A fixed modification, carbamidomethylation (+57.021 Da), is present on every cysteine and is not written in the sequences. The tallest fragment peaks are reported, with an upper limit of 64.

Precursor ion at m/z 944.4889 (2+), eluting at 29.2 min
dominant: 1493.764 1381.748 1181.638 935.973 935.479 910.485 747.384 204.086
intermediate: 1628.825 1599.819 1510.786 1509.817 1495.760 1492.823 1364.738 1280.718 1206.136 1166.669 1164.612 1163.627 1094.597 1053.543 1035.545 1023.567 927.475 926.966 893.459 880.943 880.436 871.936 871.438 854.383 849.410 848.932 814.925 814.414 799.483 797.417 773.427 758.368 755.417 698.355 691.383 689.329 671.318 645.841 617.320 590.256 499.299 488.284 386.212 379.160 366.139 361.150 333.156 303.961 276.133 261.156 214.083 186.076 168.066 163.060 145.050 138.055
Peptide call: GSSFQTVSALHRENLNK
Reliability: 99%
Competing matches: none
Modifications: none; Mass error: +1.8 ppm; Backbone bonds with an ion: 12 of 16; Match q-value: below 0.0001; Order not fixed by the main ion series: G1-F4, N14-L15
Annotated peaks:
  1181.638 y10
  935.973 precursor-NH3²⁺
  1381.748 y12
  910.485 y7
  935.479 precursor-H2O²⁺
  1094.597 y9
  1023.567 y8
  1280.718 y11
  871.936 b16²⁺ 13C
  773.427 y6
  871.438 b16²⁺
  1164.612 y10-NH3
  261.156 y2
  1509.817 y13
  755.417 y13²⁺
  214.083 b3-H2O
  814.414 b15²⁺
  689.329 b7-H2O
  276.133 internal FQ
  691.383 y12²⁺
  893.459 y7-NH3
  361.150 b4-H2O
  1163.627 y10-H2O
  488.284 y4
  1364.738 y12-NH3
  617.320 y5
  590.256 b6-H2O
  379.160 b4

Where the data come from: Derived from Mus musculus. Proteins were cut into peptides with trypsin. The mass spectrometer used was Q Exactive HF, with HCD as the fragmentation method.